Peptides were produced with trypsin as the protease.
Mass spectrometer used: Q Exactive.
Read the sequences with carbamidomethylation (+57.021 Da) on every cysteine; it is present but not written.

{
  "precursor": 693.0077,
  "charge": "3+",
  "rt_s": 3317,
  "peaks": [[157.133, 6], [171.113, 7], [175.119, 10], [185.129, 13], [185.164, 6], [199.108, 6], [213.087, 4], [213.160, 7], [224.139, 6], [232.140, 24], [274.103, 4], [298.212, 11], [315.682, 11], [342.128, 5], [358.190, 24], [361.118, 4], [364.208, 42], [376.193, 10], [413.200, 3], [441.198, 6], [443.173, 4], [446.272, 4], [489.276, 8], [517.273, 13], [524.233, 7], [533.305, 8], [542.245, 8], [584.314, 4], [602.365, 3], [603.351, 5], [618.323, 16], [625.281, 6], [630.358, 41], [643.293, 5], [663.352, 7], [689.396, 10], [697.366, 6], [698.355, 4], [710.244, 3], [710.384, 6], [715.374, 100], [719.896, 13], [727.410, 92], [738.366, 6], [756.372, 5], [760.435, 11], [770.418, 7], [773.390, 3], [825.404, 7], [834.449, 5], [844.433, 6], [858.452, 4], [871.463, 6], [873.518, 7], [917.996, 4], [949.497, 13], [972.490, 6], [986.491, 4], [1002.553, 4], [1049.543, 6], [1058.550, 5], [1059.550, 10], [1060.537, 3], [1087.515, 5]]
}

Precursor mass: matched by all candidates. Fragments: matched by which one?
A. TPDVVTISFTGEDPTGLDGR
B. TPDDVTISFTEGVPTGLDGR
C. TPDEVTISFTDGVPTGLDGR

Option C.

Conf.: high, 99%
Assignments:
715.37	y7
232.14	y2
358.19	y7^2
618.32	y6
517.27	y5
175.12	y1
542.25	b5
524.23	b5-H2O
171.11	a2
825.40	b8-H2O
697.37	y7-H2O
625.28	b6-H2O
738.37	b7-H2O
441.20	int. PDEV
199.11	b2
871.46	y9
342.13	int. PDE
756.37	b7
643.29	b6
274.10	int. TDG
986.49	y10
443.17	b4